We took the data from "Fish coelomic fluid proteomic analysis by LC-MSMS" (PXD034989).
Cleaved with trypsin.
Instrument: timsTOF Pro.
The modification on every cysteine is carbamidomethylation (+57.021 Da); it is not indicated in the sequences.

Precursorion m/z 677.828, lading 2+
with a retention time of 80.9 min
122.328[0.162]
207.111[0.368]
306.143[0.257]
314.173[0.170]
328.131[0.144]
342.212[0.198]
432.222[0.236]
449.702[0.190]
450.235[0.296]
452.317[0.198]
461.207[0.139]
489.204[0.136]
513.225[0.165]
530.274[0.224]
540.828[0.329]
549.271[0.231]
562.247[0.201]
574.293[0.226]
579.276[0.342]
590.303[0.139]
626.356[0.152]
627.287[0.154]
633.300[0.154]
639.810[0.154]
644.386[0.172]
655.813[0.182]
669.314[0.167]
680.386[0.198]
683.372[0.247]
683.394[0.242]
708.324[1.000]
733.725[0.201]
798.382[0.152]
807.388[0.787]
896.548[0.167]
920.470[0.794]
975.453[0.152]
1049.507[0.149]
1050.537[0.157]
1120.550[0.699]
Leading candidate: SFAELVEEAMTK
Assignment confidence: 0.99
Other possibilities: none
Chemical formula: C59H95N13O21S | Calculated mass: 1353.6486 Da | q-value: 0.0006 | Precursor neutral mass: 1353.641 Da | Order taken from the database: S1-F2, A9-K12
Labelled peaks: 207.111 is a2 | 306.143 is b3 | 432.222 is y4-H2O | 450.235 is y4 | 562.247 is y5-NH3 | 579.276 is y5 | 669.314 is precursor-NH3 2+ | 708.324 is y6 | 807.388 is y7 | 920.470 is y8 | 1049.507 is y9 | 1120.550 is y10